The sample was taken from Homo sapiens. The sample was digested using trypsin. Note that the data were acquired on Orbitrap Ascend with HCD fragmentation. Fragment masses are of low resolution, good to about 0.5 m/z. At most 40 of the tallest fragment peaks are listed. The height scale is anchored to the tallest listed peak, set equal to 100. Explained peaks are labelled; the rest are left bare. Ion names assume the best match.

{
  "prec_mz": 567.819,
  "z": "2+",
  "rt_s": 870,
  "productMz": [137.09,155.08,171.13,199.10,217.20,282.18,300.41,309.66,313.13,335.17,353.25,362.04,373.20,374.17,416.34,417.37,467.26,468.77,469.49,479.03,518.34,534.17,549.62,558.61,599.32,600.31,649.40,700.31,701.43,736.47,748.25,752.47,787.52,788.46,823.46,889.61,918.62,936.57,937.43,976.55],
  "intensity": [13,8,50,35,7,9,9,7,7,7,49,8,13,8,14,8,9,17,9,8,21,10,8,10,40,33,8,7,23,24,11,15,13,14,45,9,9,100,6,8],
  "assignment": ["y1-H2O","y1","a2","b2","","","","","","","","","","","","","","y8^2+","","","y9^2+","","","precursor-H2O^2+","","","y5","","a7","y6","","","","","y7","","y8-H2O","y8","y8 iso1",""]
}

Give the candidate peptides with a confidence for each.
VVLSSQDK(+8)DK(+8) [firm, 99%]

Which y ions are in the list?
y1, y5, y6, y7, y8 and y9.

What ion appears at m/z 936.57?
That's y8 at m/z 936.57, in other words the last 8 residues (LSSQDKDK), charge 1+.